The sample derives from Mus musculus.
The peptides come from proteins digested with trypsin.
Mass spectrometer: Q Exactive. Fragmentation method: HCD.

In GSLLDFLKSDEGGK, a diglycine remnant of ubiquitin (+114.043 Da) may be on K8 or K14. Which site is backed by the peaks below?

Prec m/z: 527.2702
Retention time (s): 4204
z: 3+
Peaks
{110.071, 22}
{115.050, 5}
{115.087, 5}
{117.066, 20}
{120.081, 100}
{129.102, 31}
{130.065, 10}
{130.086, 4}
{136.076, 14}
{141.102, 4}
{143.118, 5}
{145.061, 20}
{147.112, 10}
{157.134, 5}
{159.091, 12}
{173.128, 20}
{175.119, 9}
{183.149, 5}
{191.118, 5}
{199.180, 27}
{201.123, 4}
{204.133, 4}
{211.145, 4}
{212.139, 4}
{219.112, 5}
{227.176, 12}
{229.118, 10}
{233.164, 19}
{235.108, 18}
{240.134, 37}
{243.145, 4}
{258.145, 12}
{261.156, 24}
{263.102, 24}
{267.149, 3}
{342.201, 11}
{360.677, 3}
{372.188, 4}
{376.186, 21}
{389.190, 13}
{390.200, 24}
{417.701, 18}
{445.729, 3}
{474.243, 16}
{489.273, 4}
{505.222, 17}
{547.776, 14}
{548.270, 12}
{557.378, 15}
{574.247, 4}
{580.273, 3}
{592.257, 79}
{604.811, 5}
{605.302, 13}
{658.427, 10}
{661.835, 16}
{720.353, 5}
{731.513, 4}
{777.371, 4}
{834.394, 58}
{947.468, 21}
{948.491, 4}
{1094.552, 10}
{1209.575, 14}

The modification must be on K8, not on K14, to fit y4 at 390.200, y5 at 505.222 and y6 at 592.257. Site: K8. Peptide: GSLLDFLK(gg)SDEGGK.

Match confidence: firm, 99%
Marked peaks: 147.112 (y1) | 204.133 (y2) | 261.156 (y3) | 390.200 (y4) | 505.222 (y5) | 592.257 (y6) | 834.394 (y7) | 417.701 (y7 2+) | 947.468 (y8) | 474.243 (y8 2+) | 1094.552 (y9) | 547.776 (y9 2+) | 1209.575 (y10) | 661.835 (y11 2+) | 145.061 (b2) | 258.145 (b3) | 129.102 (y1-H2O) | 130.086 (y1-NH3) | 243.145 (y3-H2O) | 372.188 (y4-H2O) | 574.247 (y6-H2O) | 240.134 (b3-H2O) | 117.066 (a2) | 115.050 (internal GG) | 173.128 (internal SL-CO) | 199.180 (internal LL-CO) | 201.123 (internal SL) | 227.176 (internal LL) | 229.118 (internal LD) | 235.108 (internal DF-CO) | 263.102 (internal DF) | 342.201 (internal LLD) | 376.186 (internal LDF) | 489.273 (internal LLDF) | 120.081 (immonium F)